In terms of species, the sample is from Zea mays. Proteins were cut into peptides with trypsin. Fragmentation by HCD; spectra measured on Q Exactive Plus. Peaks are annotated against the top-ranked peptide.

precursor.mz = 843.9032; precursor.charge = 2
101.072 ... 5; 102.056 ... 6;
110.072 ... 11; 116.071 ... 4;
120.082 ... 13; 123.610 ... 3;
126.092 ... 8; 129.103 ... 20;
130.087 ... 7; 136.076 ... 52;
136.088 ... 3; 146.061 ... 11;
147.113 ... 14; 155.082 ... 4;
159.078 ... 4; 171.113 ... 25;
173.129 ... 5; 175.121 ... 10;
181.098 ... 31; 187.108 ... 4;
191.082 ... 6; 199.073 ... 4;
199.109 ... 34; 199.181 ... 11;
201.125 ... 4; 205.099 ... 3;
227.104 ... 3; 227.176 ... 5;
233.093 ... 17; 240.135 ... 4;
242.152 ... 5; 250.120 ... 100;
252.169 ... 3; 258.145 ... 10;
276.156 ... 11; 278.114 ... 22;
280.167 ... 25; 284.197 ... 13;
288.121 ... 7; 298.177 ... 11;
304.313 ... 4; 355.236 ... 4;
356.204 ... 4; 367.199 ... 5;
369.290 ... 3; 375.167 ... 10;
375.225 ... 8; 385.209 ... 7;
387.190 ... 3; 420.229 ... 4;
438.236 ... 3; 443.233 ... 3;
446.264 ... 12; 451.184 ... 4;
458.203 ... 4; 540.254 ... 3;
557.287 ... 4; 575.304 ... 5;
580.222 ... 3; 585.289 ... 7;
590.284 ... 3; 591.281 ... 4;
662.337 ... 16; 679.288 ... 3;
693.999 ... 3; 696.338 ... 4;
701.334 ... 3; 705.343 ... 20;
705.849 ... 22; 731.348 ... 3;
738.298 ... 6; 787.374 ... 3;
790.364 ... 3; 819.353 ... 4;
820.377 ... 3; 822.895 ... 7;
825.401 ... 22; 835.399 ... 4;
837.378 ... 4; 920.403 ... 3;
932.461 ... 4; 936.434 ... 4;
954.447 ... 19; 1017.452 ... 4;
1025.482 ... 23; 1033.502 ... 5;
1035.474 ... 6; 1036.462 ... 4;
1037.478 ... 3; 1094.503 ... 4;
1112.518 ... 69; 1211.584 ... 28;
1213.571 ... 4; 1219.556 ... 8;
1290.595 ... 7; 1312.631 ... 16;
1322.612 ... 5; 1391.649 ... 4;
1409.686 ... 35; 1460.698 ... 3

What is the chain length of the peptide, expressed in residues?
Length: 15 residues.

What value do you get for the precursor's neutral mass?
The calculation (m/z − 1.00728) × 2 returns 1685.792 Da.

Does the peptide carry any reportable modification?
No, none.

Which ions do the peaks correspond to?
147.113 -> y1 | 276.156 -> y2 | 375.225 -> y3 | 446.264 -> y4 | 825.401 -> y7 | 954.447 -> y8 | 1211.584 -> y11 | 1312.631 -> y12 | 1409.686 -> y13 | 705.343 -> y13++ | 278.114 -> b2 | 375.167 -> b3 | 129.103 -> y1-H2O | 130.087 -> y1-NH3 | 258.145 -> y2-H2O | 936.434 -> y8-H2O | 696.338 -> y13-H2O++ | 458.203 -> b4-H2O | 250.120 -> a2 | 835.399 -> parent-NH3++ | 159.078 -> int SA | 171.113 -> int AV | 173.129 -> int TV-CO | 181.098 -> int PT-H2O | 187.108 -> int VS | 199.109 -> int PT | 201.125 -> int TV | 280.167 -> int PTV-H2O | 288.121 -> int SAE | 298.177 -> int PTV | 385.209 -> int PTVS | 387.190 -> int VSAE | 451.184 -> int SAEY | 585.289 -> int PTVSAE | 102.056 -> Imm-E | 136.076 -> Imm-Y | 705.849 -> y13++ 13C

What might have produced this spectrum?
NYPTVSAEYSEAVEK, probability 99%